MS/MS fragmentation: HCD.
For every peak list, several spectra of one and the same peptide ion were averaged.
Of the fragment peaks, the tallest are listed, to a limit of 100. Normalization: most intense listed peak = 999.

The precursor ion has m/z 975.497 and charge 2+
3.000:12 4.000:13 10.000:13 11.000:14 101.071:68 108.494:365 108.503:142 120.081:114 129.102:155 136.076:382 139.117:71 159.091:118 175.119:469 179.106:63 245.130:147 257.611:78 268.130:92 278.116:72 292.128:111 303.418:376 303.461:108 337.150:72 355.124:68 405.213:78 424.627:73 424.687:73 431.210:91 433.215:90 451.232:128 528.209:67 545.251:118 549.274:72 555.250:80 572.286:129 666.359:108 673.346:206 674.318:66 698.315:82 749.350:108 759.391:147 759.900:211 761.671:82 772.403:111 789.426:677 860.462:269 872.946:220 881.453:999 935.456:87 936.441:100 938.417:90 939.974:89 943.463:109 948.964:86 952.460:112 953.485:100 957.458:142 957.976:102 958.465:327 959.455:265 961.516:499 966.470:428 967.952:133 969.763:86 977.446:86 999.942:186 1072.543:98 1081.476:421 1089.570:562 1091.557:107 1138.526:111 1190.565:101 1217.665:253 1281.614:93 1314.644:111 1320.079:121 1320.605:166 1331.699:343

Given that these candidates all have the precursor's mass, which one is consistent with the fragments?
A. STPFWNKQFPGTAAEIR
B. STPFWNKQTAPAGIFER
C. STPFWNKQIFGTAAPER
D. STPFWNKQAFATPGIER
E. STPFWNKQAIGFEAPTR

B = STPFWNKQTAPAGIFER. Ion matches (b and y): 9 for A, 12 for B, 9 for C, 9 for D and 9 for E.

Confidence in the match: 0.99
Assigned peaks:
- y1, 175.119
- y3, 451.232
- y7, 789.426
- y8, 860.462
- y9, 961.516
- y10, 1089.570
- y11, 1217.665
- y12, 1331.699
- y12++, 666.359
- y13++, 759.391
- y15++, 881.453
- b4, 433.215
- y7-NH3, 772.403
- y15-NH3++, 872.946
- b3-H2O, 268.130
- b10-H2O++, 572.286
- a4, 405.213
- int(PF), 245.130
- int(PFW), 431.210
- int(PFWN), 545.251
- int(PFWNK), 673.346
- Imm-Q, 101.071
- Imm-F, 120.081
- Imm-W, 159.091
- y13++ iso1, 759.900